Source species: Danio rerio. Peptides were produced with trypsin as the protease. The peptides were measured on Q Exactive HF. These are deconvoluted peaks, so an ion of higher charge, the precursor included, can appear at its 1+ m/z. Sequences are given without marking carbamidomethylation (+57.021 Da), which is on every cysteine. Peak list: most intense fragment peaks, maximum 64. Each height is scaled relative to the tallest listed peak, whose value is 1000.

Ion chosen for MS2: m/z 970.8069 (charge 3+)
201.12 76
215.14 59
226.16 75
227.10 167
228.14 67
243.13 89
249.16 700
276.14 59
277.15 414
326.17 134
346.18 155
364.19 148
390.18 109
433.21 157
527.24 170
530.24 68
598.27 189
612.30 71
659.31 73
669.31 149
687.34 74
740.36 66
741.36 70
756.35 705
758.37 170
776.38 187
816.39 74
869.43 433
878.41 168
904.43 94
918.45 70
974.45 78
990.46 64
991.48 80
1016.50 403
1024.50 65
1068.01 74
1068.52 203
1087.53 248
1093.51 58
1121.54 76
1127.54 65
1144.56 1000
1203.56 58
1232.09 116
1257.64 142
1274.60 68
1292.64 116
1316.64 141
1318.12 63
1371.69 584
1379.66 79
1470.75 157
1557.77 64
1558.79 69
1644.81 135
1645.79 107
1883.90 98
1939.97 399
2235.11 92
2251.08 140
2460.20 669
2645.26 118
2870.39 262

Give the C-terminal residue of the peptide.
Residue: alanine (A).

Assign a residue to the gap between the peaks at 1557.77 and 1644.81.
With a residue mass of 87.03, serine (S) matches the gap of 87.04.

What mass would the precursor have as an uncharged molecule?
Neutral mass = 3 × (m/z − 1.00728) = 2909.399 Da.

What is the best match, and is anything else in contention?
LYSSPEVSFQQSSVNLGAFISAAHYHA [secure]

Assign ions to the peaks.
201.12 -> int(IS); 227.10 -> int(PE); 228.14 -> int(NL); 249.16 -> a2; 276.14 -> int(FQ); 277.15 -> b2; 326.17 -> int(PEV); 346.18 -> b3-H2O; 364.19 -> b3; 390.18 -> y3; 433.21 -> b4-H2O; 527.24 -> y4; 598.27 -> y5; 659.31 -> b6-H2O; 669.31 -> y6; 756.35 -> y7; 758.37 -> b7-H2O; 776.38 -> b7; 869.43 -> y8; 1016.50 -> y9; 1024.50 -> y19^2; 1068.01 -> y20^2; 1087.53 -> y10; 1144.56 -> y11; 1257.64 -> y12; 1371.69 -> y13; 1470.75 -> y14; 1557.77 -> y15; 1644.81 -> y16; 1883.90 -> y18-NH3; 2460.20 -> y23

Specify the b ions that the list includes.
b2, b3 and b7.

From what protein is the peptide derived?
Protein leg1b (leg1b, Q4QRF7), residues 238 to 264.

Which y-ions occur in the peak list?
y3, y4, y5, y6, y7, y8, y9, y10, y11, y12, y13, y14, y15, y16, y19, y20 and y23.